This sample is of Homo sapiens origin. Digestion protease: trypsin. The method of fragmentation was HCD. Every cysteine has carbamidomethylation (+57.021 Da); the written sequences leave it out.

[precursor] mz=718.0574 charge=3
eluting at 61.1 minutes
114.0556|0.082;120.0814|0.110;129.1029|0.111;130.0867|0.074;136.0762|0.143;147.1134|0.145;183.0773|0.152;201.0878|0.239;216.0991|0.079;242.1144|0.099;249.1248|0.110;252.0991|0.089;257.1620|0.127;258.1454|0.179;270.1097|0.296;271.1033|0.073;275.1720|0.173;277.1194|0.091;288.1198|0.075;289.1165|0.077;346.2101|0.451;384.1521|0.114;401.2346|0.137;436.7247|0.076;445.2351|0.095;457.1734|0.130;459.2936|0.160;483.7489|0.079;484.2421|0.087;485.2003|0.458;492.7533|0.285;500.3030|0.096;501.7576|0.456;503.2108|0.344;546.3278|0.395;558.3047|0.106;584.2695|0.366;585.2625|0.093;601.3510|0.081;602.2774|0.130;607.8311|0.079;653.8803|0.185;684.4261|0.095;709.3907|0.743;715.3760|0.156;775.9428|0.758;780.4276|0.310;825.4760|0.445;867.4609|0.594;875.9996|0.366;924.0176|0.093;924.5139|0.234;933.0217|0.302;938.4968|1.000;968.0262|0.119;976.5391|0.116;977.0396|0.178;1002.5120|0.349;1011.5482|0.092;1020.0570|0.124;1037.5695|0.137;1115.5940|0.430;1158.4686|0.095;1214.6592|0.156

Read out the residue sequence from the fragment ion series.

For precursor m/z 718.0574 and charge 3+: neutral mass 2151.150 Da.

y series read C-terminus first; origin at water plus a proton (19.018):
y1 147.1134: +128.0956 = K
y2 275.1720: +128.0586 = Q
y3 346.2101: +71.0381 = A
y4 459.2936: +113.0835 = L/I
y5 546.3278: +87.0342 = S
y6 709.3907: +163.0629 = Y
y7 780.4276: +71.0369 = A
y8 867.4609: +87.0333 = S
y9 938.4968: +71.0359 = A
y10 1037.5695: +99.0727 = V
MH+ exceeds the last y ion by 1114.59, corresponding to a stretch of undetermined residues

With a proton (1.007) as the starting point, the b ladder from the N-terminus reads:
b1 114.0556: +113.0483 = A with the terminal +42.01
b2 201.0878: +87.0322 = S
b3 288.1198: +87.0320 = S
b5 503.2108: +215.0910 = a gap that fits N + T, or Q + S (order open)
b6 602.2774: +99.0666 = V
b(n) 1002.5120: +400.2346 = a stretch of undetermined residues
b(n) 1115.5940: +113.0820 = L/I
b(n) 1214.6592: +99.0652 = V

Sequence with mass gaps: (ac)-ASS[gap 215.0910]V[gap 400.2346]LVASAYSLAQK. Leu and Ile weigh the same, so both are written L.

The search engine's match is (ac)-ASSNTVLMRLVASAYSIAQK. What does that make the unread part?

The gap of 215.0910 is NT, calculated 215.091.
The gap of 400.2346 is LMR, calculated 400.226.
The peptide's calculated mass is 2151.136 Da.

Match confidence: 99%
Annotation: 114.0556 [b1]; 129.1029 [y1-H2O]; 130.0867 [y1-NH3]; 136.0762 [immonium Y]; 147.1134 [y1]; 183.0773 [b2-H2O]; 201.0878 [b2]; 216.0991 [internal NT]; 257.1620 [y2-H2O]; 258.1454 [y2-NH3]; 270.1097 [b3-H2O]; 271.1033 [internal SSN-H2O]; 275.1720 [y2]; 288.1198 [b3]; 289.1165 [internal SSN]; 346.2101 [y3]; 384.1521 [b4-H2O]; 401.2346 [internal LMR]; 459.2936 [y4]; 485.2003 [b5-H2O]; 492.7533 [b9-H2O(2+)]; 500.3030 [internal VLMR]; 501.7576 [b9(2+)]; 503.2108 [b5]; 546.3278 [y5]; 558.3047 [b10(2+)]; 584.2695 [b6-H2O]; 602.2774 [b6]; 607.8311 [b11(2+)]; 653.8803 [y12(2+)]; 709.3907 [y6]; 775.9428 [y14(2+)]; 780.4276 [y7]; 825.4760 [y15(2+)]; 867.4609 [y8]; 875.9996 [y16(2+)]; 924.0176 [y17-H2O(2+)]; 924.5139 [y17-NH3(2+)]; 933.0217 [y17(2+)]; 938.4968 [y9]; 968.0262 [y18-NH3(2+)]; 976.5391 [y18(2+)]; 977.0396 [y18(2+) iso1]; 1002.5120 [b9]; 1011.5482 [y19-NH3(2+)]; 1020.0570 [y19(2+)]; 1037.5695 [y10]; 1115.5940 [b10]; 1214.6592 [b11]